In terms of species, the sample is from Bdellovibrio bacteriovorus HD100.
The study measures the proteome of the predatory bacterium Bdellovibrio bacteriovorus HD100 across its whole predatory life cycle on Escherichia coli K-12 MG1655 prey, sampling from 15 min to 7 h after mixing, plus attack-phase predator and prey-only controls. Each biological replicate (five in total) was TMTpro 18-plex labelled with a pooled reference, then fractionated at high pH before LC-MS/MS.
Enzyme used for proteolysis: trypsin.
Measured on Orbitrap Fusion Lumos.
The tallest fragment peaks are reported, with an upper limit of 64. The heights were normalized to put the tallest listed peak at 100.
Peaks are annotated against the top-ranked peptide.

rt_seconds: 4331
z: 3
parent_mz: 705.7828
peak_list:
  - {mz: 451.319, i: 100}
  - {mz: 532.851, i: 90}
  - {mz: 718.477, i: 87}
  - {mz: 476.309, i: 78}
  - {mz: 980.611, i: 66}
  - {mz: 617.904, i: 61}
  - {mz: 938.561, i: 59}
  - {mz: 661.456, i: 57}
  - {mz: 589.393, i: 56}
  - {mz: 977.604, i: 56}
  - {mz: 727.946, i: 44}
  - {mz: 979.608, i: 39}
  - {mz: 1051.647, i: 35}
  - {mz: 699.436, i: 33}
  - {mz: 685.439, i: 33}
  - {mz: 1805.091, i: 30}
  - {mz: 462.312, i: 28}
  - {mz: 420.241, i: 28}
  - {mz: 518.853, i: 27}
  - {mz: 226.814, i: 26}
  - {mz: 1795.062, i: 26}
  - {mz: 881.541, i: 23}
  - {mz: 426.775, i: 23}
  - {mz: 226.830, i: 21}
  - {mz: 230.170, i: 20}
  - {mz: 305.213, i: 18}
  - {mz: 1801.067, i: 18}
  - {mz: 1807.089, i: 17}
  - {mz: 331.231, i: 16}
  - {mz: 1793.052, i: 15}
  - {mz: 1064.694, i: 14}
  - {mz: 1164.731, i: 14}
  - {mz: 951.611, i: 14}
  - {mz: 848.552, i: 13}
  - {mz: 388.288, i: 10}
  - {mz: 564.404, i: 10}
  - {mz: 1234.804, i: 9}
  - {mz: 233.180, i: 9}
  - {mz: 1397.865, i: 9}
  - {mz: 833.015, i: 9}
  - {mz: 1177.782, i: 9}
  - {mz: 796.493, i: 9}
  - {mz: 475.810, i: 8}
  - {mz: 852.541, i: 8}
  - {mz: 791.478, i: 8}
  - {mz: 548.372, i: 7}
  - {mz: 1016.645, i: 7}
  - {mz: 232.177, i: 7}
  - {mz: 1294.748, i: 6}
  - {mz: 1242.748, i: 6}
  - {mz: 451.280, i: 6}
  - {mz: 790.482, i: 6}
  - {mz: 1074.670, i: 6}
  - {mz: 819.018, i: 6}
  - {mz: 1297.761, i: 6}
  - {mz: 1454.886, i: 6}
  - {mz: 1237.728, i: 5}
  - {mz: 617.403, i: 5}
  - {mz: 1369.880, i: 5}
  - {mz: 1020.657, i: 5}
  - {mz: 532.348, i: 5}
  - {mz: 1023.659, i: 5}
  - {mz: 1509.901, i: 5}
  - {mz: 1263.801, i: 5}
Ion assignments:
| m/z | ion |
|---|---|
| 451.32 | y1 |
| 564.40 | y2 |
| 661.46 | y3 |
| 331.23 | y3^2 |
| 718.48 | y4 |
| 881.54 | y5 |
| 938.56 | y6 |
| 1051.65 | y7 |
| 1164.73 | y8 |
| 1263.80 | y9 |
| 848.55 | y10^2 |
| 420.24 | b1 |
| 852.54 | b2 |
| 426.78 | b2^2 |
| 951.61 | b3 |
| 476.31 | b3^2 |
| 1064.69 | b4 |
| 532.85 | b4^2 |
| 1177.78 | b5 |
| 589.39 | b5^2 |
| 1234.80 | b6 |
| 617.90 | b6^2 |
| 1397.87 | b7 |
| 699.44 | b7^2 |
| 1454.89 | b8 |
| 727.95 | b8^2 |
| 833.02 | b10^2 |
| 305.21 | cleaved tag |
Shortlist:
  (+304.21)-DK(+304.21)VILGYGPIK(+304.21) | 99%
Modified residues: a TMTpro tag on the N-terminus, a TMTpro tag on K2 and a TMTpro tag on K11 | Formula: C81[13C]21H170N16[15N]6O24 | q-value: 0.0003 | Protein match: Uncharacterized protein (Bd2726, Q6MJP4) | Taxon: Bdellovibrio bacteriovorus | Precursor neutral mass: 2114.327 Da | Stretches of unproven order: none